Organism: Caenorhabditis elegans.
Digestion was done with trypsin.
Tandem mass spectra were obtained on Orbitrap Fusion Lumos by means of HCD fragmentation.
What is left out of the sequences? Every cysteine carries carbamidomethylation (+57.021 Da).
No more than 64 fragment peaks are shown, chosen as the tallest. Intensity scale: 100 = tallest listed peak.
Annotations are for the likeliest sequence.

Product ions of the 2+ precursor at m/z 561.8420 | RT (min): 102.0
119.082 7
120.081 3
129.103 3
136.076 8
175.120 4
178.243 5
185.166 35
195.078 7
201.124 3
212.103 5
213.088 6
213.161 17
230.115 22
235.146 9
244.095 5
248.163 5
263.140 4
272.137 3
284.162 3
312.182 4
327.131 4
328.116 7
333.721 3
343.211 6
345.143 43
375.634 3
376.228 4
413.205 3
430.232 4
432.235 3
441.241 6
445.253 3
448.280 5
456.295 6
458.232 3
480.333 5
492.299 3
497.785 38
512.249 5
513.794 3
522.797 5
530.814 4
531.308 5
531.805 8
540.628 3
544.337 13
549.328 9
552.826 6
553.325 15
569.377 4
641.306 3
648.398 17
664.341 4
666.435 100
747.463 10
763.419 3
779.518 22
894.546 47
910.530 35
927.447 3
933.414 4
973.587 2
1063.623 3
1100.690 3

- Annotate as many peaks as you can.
  248.16 y2 +TK, 448.28 y4 +SI, 549.33 y5 +T, 648.40 y6 +V, 747.46 y7 +V, 910.53 y8 +Y, 213.16 b2 +VI, 376.23 b3 +Y, 129.10 y1-18, 185.17 a2, 136.08 immonium Y

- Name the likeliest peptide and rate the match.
    VIYVVTSITK, probability 0.99

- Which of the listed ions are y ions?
  y2, y4, y5, y6, y7 and y8.

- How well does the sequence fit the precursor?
  Error in ppm: -0.1 (calculated m/z 561.8421).